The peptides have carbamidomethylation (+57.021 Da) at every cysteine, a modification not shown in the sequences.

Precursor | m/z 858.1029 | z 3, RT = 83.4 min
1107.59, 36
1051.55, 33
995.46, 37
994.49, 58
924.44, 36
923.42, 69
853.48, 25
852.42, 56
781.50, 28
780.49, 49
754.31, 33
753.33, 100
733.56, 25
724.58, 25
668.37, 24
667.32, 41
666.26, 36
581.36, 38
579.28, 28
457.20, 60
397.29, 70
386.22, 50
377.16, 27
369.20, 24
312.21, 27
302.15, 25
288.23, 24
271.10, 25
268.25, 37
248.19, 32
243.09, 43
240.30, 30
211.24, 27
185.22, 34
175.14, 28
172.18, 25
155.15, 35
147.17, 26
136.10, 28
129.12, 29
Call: TFHAPLIMGTPGLELAAVSSSDETK
Confidence: near certain
Runners-up: none
PTMs: none | Formula: C113H182N28O38S | Mass error: -0.8 ppm | Bonds covered: 14 of 24 | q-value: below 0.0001 | Measured neutral mass: 2571.287 Da | Order not shown by the fragments: T1-H3, P5-L6, M8-E14, S21-D22
Peak labels:
y1 +K: 147.17
y2 +T: 248.19
y3 +E: 377.16
y5 +SD: 579.28
y6 +S: 666.26
y7 +S: 753.33
y8 +V: 852.42
y9 +A: 923.42
y10 +A: 994.49
y11 +L: 1107.59
b3 +TFH: 386.22
b4 +A: 457.20
b6 +PL: 667.32
b7 +I: 780.49
b14++: 733.56
y1-H2O: 129.12
b3-NH3: 369.20
b10-H2O: 1051.55
b14-H2O++: 724.58
y7 isotope: 754.31
b7 isotope: 781.50
y8 isotope: 853.48
y9 isotope: 924.44
y10 isotope: 995.46

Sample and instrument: Sample details: organism: Salmonella enterica serovar Typhimurium; material: cells; medium: M9CA medium with glucose. Peptides were produced with trypsin as the protease. Instrument used: Orbitrap Fusion Lumos. MS2 resolution: low (0.5 m/z tolerance).